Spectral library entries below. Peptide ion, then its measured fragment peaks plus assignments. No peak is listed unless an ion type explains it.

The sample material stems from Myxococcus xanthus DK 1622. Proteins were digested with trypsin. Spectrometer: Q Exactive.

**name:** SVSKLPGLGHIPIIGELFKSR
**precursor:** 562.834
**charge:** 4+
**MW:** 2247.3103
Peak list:
(159.113, 100) = a2 / (175.119, 8) = y1 / (183.149, 68) = int. LP-CO / (187.108, 28) = b2 / (195.088, 14) = int. GH / (211.144, 52) = int. LP / (216.135, 42) = int. SK / (311.208, 8) = int. SKL-H2O / (324.228, 7) = int. IPI / (325.703, 7) = y5²⁺ /
(329.218, 14) = int. SKL / (390.246, 21) = y3 / (462.247, 16) = int. PGLGH / (475.280, 32) = y8²⁺ / (488.783, 41) = b10²⁺ / (497.305, 8) = b5-H2O / (515.319, 8) = b5 / (531.821, 14) = y9²⁺ / (537.314, 44) = y4 / (575.328, 22) = int. PGLGHI /
(580.345, 70) = y10²⁺ / (650.397, 25) = y5 / (779.438, 6) = y6 / (836.460, 68) = y7 / (839.501, 25) = b9 / (867.501, 14) = y16²⁺ / (868.003, 20) = y16²⁺ M+1 / (949.547, 50) = y8 / (1159.683, 37) = y10
P(correct): 99%